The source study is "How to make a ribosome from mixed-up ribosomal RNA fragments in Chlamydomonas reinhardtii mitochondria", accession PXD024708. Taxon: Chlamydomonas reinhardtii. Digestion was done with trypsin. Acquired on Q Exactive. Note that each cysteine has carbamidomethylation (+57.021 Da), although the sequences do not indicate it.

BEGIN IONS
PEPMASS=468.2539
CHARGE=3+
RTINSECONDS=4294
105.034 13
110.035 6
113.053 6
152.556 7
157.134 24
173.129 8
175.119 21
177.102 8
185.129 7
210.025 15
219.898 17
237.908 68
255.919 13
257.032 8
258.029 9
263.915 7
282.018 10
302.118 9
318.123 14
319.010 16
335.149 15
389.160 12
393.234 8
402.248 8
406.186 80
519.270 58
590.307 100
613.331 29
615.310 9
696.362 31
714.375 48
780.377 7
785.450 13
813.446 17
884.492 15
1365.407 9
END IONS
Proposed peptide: VERLDTVALACR
Probability correct: 99%
Precursor mass error: +0.0 ppm
From protein: Uncharacterized protein (CHLRE_09g392579v5, A8J070)
Position in protein: 499-510
Order taken from the database: V1-D5
Interpreted peaks: 157.134 int AL-CO, 175.119 y1, 185.129 int AL, 318.123 y2-NH3, 335.149 y2, 389.160 y3-NH3, 406.186 y3, 519.270 y4, 590.307 y5, 613.331 b5, 696.362 b6-H2O, 714.375 b6, 785.450 a7, 813.446 b7